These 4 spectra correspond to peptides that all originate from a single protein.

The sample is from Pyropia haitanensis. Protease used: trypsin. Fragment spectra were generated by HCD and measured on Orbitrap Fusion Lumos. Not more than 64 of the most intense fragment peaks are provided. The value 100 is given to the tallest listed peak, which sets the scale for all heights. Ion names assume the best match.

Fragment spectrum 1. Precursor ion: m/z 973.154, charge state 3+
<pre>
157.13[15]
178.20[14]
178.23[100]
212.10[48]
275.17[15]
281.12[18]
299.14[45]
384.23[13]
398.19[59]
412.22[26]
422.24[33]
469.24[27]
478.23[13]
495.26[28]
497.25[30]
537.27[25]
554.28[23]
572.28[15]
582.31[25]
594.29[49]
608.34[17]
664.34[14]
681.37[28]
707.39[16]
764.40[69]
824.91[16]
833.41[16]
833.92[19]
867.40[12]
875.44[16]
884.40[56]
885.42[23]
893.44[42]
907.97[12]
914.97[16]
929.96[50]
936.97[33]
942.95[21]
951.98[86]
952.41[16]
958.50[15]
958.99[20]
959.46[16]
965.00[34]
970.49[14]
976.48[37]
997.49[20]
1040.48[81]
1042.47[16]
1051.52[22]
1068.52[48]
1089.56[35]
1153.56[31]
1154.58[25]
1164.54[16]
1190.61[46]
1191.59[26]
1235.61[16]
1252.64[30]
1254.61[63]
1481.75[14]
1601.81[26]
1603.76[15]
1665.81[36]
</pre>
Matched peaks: 275.17 (y(2)), 422.24 (y(3)), 537.27 (y(4)), 594.29 (y(5)), 707.39 (y(6)), 764.40 (y(7)), 893.44 (y(8)), 1040.48 (y(9)), 1153.56 (y(10)), 1254.61 (y(11)), 1481.75 (y(13)), 1665.81 (y(15)), 833.41 (y(15)++), 681.37 (b(6)), 1068.52 (b(11)), 1252.64 (b(13)), 875.44 (y(8)-H2O), 976.48 (y(9)-CH4SO), 1089.56 (y(10)-CH4SO), 1190.61 (y(11)-CH4SO), 824.91 (y(15)-NH3++), 664.34 (b(6)-NH3), 1235.61 (b(13)-NH3), 281.12 (int PSN-H2O), 299.14 (int PSN), 398.19 (int PNW), 412.22 (int PSNL), 497.25 (int VPNW)
Candidate sequences: {"AVPNWIGGSADLAPSNLTIM[Oxidation]EGLGDFQK": "99%"}

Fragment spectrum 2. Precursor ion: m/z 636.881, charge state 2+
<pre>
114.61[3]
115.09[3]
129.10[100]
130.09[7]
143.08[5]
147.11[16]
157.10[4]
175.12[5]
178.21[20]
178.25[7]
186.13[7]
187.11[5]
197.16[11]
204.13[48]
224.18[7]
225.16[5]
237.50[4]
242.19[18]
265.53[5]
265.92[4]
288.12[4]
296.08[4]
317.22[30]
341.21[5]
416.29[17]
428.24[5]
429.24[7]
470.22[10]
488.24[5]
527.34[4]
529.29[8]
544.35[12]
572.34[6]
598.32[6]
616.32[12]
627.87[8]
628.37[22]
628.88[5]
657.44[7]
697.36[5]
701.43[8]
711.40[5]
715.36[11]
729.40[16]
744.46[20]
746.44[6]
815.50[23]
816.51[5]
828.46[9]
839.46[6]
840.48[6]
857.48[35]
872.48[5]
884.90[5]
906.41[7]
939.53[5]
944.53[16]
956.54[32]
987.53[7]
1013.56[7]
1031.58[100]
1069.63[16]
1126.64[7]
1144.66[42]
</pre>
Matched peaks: 147.11 (y(1)), 204.13 (y(2)), 317.22 (y(3)), 416.29 (y(4)), 544.35 (y(5)), 657.44 (y(6)), 744.46 (y(7)), 815.50 (y(8)), 944.53 (y(9)), 1031.58 (y(10)), 1144.66 (y(11)), 242.19 (b(2)), 529.29 (b(5)), 616.32 (b(6)), 729.40 (b(7)), 857.48 (b(8)), 429.24 (b(8)++), 956.54 (b(9)), 1069.63 (b(10)), 1126.64 (b(11)), 129.10 (y(1)-H2O), 130.09 (y(1)-NH3), 187.11 (y(2)-NH3), 1013.56 (y(10)-H2O), 224.18 (b(2)-H2O), 225.16 (b(2)-NH3), 598.32 (b(6)-H2O), 711.40 (b(7)-H2O), 839.46 (b(8)-H2O), 939.53 (b(9)-NH3), 627.87 (parent-H2O++), 628.37 (parent-NH3++), 288.12 (int SEA)
Candidate sequences: {"KLSEASLQVLGK": "99%"}

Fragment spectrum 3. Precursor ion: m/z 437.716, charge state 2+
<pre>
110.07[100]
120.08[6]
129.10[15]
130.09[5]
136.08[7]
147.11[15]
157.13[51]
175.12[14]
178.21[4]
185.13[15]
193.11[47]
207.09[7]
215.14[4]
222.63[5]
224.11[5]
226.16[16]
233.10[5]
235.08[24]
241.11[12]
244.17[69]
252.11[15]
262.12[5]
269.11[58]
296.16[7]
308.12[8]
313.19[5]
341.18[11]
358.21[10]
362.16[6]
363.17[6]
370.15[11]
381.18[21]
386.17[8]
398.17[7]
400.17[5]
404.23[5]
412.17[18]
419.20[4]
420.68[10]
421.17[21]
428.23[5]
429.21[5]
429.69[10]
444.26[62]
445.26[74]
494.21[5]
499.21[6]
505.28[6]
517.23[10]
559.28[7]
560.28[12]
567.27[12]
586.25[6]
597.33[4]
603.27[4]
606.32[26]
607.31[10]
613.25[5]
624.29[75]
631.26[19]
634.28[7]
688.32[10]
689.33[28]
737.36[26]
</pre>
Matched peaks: 147.11 (y(1)), 244.17 (y(2)), 358.21 (y(3)), 505.28 (y(4)), 606.32 (y(5)), 737.36 (y(6)), 269.11 (b(2)), 370.15 (b(3)), 517.23 (b(4)), 631.26 (b(5)), 129.10 (y(1)-H2O), 130.09 (y(1)-NH3), 226.16 (y(2)-H2O), 341.18 (y(3)-NH3), 499.21 (b(4)-H2O), 613.25 (b(5)-H2O), 241.11 (a(2)), 603.27 (a(5)), 429.21 (parent-NH3++), 363.17 (int TFN), 494.21 (int MTFN), 110.07 (immonium H), 120.08 (immonium F)
Candidate sequences: {"HMTFNPK": "99%"}

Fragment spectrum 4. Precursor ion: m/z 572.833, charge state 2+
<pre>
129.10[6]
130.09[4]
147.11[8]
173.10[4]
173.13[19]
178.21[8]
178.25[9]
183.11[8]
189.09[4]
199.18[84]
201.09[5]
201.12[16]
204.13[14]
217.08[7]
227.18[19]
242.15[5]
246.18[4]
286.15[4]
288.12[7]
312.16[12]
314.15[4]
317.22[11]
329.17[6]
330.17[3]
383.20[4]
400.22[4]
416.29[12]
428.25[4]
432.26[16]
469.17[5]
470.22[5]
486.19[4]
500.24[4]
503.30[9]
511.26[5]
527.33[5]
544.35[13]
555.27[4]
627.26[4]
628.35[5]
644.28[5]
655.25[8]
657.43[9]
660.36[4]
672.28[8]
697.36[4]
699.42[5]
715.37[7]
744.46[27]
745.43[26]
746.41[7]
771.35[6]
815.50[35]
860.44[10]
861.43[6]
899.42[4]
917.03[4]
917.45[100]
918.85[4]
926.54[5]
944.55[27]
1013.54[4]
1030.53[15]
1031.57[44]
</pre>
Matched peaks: 147.11 (y(1)), 204.13 (y(2)), 317.22 (y(3)), 416.29 (y(4)), 544.35 (y(5)), 657.43 (y(6)), 744.46 (y(7)), 815.50 (y(8)), 944.55 (y(9)), 1031.57 (y(10)), 201.12 (b(2)), 330.17 (b(3)), 129.10 (y(1)-H2O), 130.09 (y(1)-NH3), 527.33 (y(5)-NH3), 926.54 (y(9)-H2O), 183.11 (b(2)-H2O), 312.16 (b(3)-H2O), 383.20 (b(4)-H2O), 470.22 (b(5)-H2O), 173.13 (a(2)), 288.12 (int SEA), 428.25 (int SLQV)
Candidate sequences: {"LSEASLQVLGK": "99%"}
Probably co-isolated: LLGDGNAAWVK (2+, m/z 572.31): 227.18 (b(2)), 246.18 (y(2)), 432.26 (y(3)), 503.30 (y(4)), 917.45 (y(9)), 1030.53 (y(10))

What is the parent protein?
Uncharacterized protein (I4F81_011448, A0ACC3CFC2, Pyropia yezoensis).

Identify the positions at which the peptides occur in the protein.
HMTFNPK (114-120), KLSEASLQVLGK (429-440), LSEASLQVLGK (430-440), AVPNWIGGSADLAPSNLTIMEGLGDFQK (441-468).

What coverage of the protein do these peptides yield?
Coverage 6% (47/733 residues).